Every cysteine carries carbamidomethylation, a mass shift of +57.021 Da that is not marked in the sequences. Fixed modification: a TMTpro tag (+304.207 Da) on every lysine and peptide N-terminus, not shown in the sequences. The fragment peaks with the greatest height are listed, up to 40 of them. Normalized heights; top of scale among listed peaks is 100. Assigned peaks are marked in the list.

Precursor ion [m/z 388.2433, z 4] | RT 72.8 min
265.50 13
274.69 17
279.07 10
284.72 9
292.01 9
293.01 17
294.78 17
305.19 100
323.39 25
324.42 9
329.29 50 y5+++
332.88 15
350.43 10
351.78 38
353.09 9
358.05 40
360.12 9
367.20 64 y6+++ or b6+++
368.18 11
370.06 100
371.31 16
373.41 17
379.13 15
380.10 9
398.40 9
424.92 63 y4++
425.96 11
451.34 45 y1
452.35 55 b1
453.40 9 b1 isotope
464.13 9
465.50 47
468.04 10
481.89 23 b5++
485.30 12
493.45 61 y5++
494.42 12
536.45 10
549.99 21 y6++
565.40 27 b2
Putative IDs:
#1 FIHFLHK - 99%
Modified residues: only the fixed ones | Chemical formula: C64[13C]14H118N14[15N]4O14 | Calculated mass: 1548.9426 Da | Error: +1.0 ppm | Backbone bonds with an ion: 5 of 6 | Neutral mass: 1548.944 Da

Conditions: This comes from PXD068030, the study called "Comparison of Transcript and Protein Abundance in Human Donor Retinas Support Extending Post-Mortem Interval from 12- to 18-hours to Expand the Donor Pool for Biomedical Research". Taxon: Homo sapiens. enzyme=trypsin. The measurements used Orbitrap Eclipse as the mass spectrometer and CID for fragmentation. Fragments were measured at unit resolution, so match them within 0.5 m/z.